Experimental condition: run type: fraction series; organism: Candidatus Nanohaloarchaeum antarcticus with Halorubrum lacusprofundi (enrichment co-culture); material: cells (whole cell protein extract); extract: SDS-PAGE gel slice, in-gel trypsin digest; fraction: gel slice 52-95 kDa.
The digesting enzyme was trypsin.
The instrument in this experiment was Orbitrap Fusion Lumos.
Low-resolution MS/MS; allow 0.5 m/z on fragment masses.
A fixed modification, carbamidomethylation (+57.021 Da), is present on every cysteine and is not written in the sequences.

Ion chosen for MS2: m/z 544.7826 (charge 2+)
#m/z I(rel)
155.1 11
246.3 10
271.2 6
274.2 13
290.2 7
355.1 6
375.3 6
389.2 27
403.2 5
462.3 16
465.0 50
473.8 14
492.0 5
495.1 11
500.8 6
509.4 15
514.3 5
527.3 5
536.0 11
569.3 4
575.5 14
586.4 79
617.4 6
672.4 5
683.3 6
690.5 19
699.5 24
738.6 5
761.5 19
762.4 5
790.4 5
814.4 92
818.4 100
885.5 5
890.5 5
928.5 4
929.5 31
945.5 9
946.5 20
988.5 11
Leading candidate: AAQGADLSEVK
Confidence: 99%
Chemical formula: C45H77N13O18
Calculated mass: 1087.5510 Da
Mass error: -0.3 ppm
Matched intensity: 50%
Cleavages seen: 9 of 10
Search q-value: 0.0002
Ion assignments:
246.3	y2
271.2	b3
375.3	y3
462.3	y4
465.0	y9-H2O++
473.8	y9++
509.4	y10++
514.3	b6
536.0	parent-H2O++
575.5	y5
672.4	y6-H2O
690.5	y6
761.5	y7
762.4	y7 13C
818.4	y8
928.5	y9-H2O
929.5	y9-NH3
946.5	y9